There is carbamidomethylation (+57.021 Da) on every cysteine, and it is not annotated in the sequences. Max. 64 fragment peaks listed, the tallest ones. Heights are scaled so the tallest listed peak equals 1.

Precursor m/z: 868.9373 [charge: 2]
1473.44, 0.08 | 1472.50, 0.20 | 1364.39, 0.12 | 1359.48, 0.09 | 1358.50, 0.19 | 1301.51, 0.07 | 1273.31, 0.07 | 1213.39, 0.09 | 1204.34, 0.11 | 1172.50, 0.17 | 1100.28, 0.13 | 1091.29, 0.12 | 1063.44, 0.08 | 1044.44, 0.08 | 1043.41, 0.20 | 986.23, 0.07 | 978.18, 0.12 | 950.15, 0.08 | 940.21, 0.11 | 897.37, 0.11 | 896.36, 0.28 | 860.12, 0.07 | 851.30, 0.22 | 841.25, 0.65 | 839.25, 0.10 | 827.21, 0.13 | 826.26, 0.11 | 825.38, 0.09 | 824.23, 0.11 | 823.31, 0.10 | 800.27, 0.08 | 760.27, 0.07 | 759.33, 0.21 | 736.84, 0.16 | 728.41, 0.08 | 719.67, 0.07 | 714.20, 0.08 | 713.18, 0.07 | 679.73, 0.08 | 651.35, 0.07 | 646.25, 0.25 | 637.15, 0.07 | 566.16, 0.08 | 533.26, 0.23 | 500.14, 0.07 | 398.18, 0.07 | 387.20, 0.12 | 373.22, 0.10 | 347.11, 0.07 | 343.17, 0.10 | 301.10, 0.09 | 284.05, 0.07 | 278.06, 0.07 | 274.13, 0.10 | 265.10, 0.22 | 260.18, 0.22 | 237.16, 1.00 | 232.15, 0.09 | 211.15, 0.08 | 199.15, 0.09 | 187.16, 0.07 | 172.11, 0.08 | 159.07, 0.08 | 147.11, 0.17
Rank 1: TYNGEEFHLLCLLK [near certain, 99%]
Modified residues: only the fixed ones
Calculated monoisotopic mass: 1735.8603 Da
Mass error: -0.2 ppm
Matched intensity: 64%
Backbone bonds with an ion: 12 of 13
What each peak is: a2 237.16; b7 841.25; y7 896.36; y5 646.25; y4 533.26; y2 260.18; b2 265.10; y6 759.33; y12 1472.50; y8 1043.41; y11 1358.50; y1 147.11; y9 1172.50; y12 2+ 736.84; b9 1091.29; b8 978.18; b11 1364.39; y7 isotope 897.37; b10 1204.34; b7-NH3 824.23; y3 373.22; b7-H2O 823.31; y11 isotope 1359.48; y11 2+ 679.73; y12 isotope 1473.44; y8 isotope 1044.44; y10 1301.51; y6 isotope 760.27; y10 2+ 651.35

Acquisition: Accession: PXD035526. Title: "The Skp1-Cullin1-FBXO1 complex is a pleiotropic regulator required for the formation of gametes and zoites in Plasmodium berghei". The sample under study is from Plasmodium berghei anka. Recorded for this sample: strain: ANKA; extract: anti-HA co-immunoprecipitation. Fragment masses are of low resolution, good to about 0.5 m/z.